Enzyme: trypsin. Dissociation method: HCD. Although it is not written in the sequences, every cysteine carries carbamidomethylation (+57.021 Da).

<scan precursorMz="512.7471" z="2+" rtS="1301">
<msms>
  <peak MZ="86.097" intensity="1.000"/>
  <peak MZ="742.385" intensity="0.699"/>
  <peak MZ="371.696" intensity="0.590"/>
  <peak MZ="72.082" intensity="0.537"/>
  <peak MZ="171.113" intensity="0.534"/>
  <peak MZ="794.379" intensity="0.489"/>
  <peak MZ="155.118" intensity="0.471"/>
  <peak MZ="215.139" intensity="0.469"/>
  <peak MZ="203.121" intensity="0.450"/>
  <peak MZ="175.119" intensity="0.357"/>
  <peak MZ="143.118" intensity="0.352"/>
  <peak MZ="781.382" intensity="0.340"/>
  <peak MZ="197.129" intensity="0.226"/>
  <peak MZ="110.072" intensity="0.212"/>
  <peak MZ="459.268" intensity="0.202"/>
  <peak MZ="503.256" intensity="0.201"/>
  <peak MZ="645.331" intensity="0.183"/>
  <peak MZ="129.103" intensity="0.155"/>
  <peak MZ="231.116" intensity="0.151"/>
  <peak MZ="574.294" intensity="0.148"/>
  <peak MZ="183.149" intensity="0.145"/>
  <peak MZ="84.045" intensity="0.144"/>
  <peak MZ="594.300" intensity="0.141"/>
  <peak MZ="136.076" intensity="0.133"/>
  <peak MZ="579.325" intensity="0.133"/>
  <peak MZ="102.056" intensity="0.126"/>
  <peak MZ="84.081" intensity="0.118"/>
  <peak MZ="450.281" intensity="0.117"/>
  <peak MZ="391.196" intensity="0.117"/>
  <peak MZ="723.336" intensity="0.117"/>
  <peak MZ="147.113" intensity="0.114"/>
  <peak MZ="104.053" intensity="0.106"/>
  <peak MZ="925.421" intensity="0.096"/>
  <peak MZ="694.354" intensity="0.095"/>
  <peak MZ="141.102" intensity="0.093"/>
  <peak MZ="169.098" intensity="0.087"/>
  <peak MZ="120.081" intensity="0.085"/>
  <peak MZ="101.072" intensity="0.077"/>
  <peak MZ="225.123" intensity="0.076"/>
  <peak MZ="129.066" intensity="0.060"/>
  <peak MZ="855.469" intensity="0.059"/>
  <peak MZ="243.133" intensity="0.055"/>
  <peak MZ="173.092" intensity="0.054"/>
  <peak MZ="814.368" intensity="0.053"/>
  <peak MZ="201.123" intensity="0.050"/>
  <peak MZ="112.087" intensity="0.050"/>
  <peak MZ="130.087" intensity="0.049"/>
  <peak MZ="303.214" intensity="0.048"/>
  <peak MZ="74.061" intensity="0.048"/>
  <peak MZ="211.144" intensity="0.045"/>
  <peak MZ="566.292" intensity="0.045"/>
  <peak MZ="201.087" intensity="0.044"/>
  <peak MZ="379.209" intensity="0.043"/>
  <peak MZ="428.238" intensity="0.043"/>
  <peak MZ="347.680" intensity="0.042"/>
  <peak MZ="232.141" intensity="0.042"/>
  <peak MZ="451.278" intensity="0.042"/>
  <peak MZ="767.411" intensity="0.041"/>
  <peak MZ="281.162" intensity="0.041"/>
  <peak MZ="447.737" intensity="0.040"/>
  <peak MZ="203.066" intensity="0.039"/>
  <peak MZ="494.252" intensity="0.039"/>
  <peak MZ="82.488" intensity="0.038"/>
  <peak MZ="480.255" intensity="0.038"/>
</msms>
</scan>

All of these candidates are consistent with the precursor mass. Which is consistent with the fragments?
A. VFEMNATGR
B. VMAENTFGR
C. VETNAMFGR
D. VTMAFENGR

Which one? B, VMAENTFGR. How many b and y ions match? 3 for A, 9 for B, 4 for C and 4 for D.

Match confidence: high
Interpreted peaks: 72.082: imm. V, 74.061: imm. T, 84.045: imm. E-H2O, 102.056: imm. E, 104.053: imm. M, 112.087: imm. R-NH3, 120.081: imm. F, 175.119: y1, 203.121: a2, 231.116: b2, 232.141: y2, 379.209: y3, 480.255: y4, 594.300: y5, 723.336: y6, 794.379: y7, 925.421: y8
Probably co-isolated: AVLPADGVQR (2+), giving 171.113: b2, 459.268: y4, 574.294: y5, 645.331: y6, 742.385: y7, 855.469: y8